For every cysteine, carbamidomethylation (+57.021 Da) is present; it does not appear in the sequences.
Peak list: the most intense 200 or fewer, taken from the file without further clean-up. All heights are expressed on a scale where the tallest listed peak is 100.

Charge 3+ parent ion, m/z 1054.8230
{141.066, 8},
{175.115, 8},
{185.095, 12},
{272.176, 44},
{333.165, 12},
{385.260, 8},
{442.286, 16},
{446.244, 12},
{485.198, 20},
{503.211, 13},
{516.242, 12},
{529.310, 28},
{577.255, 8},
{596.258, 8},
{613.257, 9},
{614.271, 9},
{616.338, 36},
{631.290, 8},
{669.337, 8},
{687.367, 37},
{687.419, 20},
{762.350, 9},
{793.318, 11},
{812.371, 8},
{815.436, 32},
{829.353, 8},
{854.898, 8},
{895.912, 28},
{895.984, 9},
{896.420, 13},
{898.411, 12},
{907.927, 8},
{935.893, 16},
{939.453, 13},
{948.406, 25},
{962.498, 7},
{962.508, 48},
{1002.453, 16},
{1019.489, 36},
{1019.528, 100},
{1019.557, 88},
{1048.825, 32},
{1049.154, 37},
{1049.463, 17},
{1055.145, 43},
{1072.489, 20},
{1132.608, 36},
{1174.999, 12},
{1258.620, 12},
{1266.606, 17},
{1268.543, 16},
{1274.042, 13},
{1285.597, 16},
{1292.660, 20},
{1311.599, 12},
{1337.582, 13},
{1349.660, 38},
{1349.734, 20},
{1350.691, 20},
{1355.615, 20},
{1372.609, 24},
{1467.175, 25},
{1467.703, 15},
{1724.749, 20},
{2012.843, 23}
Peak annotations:
* 175.115 = y1
* 185.095 = SP internal
* 272.176 = y2
* 385.260 = y3
* 442.286 = y4
* 446.244 = LGFQ internal
* 485.198 = b5-18
* 503.211 = b5
* 529.310 = y5
* 613.257 = b6-18
* 616.338 = y6
* 631.290 = b6
* 687.367 = y7
* 762.350 = b15-17^2
* 812.371 = b8-17
* 815.436 = y8
* 829.353 = b8
* 895.912 = y18^2
* 896.420 = y18^2 isotope
* 898.411 = b18-18^2
* 935.893 = b19^2
* 939.453 = y19^2
* 948.406 = b9-18
* 962.508 = y9
* 1019.528 = y10
* 1048.825 = precursor-18^3
* 1049.154 = precursor-18^3 isotope
* 1049.463 = y21^2
* 1072.489 = b21^2
* 1132.608 = y11
* 1266.606 = y25^2
* 1268.543 = b12-17
* 1274.042 = b25^2
* 1285.597 = b12
* 1292.660 = y12
* 1349.660 = y13
* 1355.615 = b13-17
* 1372.609 = b13
* 1467.175 = y29^2
* 1724.749 = b17-18
* 2012.843 = b20-18
Leading candidate: QTSADQPTHVGYSPASDAGCLGFQASSGLPR, probability 99%
Precursor error: -0.0 ppm; Share of listed intensity explained: 69%; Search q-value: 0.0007; Protein: Gamma-glutamyltranspeptidase (T265_09223, A0A075A5Q4); Position in protein: 696-726; Precursor neutral mass: 3161.447 Da; Order not shown by the fragments: Q1-T2, S3-D5, P7-T8, H9-V10, G11-Y12, P14-A18

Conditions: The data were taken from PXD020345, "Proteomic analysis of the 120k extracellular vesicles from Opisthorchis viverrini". The sample was prepared from Opisthorchis viverrini. Sample conditions: material: 120k extracellular vesicles from adult worm excretory/secretory products; medium: RPMI 1640 with 1% glucose; extract: intravesicular cargo proteins (sonication release); fraction: gel slice 2. The proteins were cleaved with trypsin. The mass spectrometer used for acquisition was TripleTOF 6600.